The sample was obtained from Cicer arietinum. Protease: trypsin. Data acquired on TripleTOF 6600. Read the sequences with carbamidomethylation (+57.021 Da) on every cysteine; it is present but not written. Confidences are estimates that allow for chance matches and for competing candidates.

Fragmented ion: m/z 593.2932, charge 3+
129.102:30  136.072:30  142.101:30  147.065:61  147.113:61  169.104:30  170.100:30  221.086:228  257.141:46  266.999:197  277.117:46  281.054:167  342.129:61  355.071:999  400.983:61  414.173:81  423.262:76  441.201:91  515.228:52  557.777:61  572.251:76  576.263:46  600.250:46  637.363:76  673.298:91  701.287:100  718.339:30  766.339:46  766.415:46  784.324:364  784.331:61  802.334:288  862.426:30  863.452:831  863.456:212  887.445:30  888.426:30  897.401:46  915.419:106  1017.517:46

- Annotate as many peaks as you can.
  147.11 y1, 423.26 y3, 637.36 y5, 863.45 y7, 414.17 b3, 515.23 b4, 572.25 b5, 701.29 b6, 802.33 b7, 915.42 b8, 129.10 y1-18, 784.32 b7-18, 897.40 b8-18, 257.14 a2, 673.30 a6, 277.12 internal FE, 342.13 internal PED, 441.20 internal PEDV

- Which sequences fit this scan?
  {"HFETGETLPEDVYLK": 0.99}

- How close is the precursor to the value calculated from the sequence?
  The mass error is +0.4 ppm, as the calculated m/z is 593.2930.

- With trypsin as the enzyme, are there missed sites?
  Count: 0.

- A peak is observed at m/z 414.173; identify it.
  You are looking at b3 at m/z 414.173, which corresponds to the first 3 residues (HFE), charge 1+.